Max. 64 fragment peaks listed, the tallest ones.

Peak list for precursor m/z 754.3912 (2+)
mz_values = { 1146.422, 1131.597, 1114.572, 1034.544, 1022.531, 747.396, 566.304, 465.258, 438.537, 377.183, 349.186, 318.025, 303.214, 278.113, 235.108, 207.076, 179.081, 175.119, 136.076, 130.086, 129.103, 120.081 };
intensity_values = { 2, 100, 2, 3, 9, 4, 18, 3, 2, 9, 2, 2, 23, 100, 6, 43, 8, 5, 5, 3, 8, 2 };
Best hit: (carb)-YAVPSTVSEIDKR
Confidence: 85%
Could also be: none of these (15%)
Mods: carbamylation on the N-terminus
Chemical formula: C65H106N18O23
Backbone bonds with an ion: 7 of 12
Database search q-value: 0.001
Source protein: Uncharacterized protein (NVIE_012190, A0A060HQL6)
Observed mass: 1506.768 Da
Matched peaks:
- y1 +R, 175.119
- y2 +K, 303.214
- y6, 747.396
- y9 +STV, 1034.544
- y10 +P, 1131.597
- y10 2+, 566.304
- b1 +(carb)-Y, 207.076
- b2 +A, 278.113
- b3 +V, 377.183
- y8-H2O 2+, 465.258
- y10-NH3, 1114.572
- a1, 179.081
- a3, 349.186
- Y immonium, 136.076

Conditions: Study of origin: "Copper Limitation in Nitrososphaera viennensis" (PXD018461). The sample was sourced from Nitrososphaera viennensis EN76. Protease used: trypsin. Tandem mass spectra were obtained on Q Exactive Plus. Processing: isotope clusters collapsed and converted to charge 1; other peaks left as measured.